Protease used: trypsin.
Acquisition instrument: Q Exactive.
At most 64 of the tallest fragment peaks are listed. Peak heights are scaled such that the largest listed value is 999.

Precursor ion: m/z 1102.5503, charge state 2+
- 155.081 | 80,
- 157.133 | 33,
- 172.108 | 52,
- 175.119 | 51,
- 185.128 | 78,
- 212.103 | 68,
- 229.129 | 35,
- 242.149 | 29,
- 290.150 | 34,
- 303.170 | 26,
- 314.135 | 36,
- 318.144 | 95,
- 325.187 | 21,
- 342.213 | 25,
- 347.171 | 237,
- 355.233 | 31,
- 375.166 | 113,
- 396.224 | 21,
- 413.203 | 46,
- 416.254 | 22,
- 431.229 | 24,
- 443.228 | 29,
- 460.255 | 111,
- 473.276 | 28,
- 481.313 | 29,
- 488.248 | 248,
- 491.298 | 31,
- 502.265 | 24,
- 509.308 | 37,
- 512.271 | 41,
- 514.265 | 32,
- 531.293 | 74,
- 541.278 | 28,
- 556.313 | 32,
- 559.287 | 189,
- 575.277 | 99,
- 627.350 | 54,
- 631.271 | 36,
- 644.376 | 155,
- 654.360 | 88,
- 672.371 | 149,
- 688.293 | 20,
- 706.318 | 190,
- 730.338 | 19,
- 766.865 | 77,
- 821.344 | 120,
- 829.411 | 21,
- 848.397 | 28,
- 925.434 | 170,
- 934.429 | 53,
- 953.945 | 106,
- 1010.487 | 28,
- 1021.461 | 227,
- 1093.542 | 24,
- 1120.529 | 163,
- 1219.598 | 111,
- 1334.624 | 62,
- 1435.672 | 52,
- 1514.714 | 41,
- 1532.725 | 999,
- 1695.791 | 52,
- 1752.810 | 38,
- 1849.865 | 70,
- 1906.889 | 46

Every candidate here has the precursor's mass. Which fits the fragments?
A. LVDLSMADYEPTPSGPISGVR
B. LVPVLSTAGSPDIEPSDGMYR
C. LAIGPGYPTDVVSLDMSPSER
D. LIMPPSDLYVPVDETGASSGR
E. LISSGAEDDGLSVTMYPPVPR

Option C, LAIGPGYPTDVVSLDMSPSER. Matches among the b and y ions: 1 for A, 1 for B, 25 for C, 1 for D and 1 for E.

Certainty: 99%
Peak identities: 155.081 [internal-GP], 157.133 [a2], 175.119 [y1], 185.128 [b2], 212.103 [internal-GPG], 242.149 [internal-AIG], 314.135 [internal-PTD], 318.144 [internal-PGY], 325.187 [internal-IGPG], 355.233 [b4], 375.166 [internal-GPGY], 413.203 [internal-PTDV], 481.313 [a6], 488.248 [y4], 491.298 [b6-H2O], 509.308 [b6], 512.271 [internal-PTDVV], 575.277 [y5], 631.271 [internal-PGYPTD], 644.376 [a7], 654.360 [b7-H2O], 672.371 [b7], 706.318 [y6], 766.865 [y14^2], 821.344 [y7], 848.397 [y15^2], 925.434 [y17^2], 934.429 [y8], 953.945 [y18^2], 1010.487 [y19^2], 1021.461 [y9], 1093.542 [parent-H2O^2], 1120.529 [y10], 1219.598 [y11], 1334.624 [y12], 1435.672 [y13], 1514.714 [y14-H2O], 1532.725 [y14], 1695.791 [y15], 1752.810 [y16], 1849.865 [y17], 1906.889 [y18]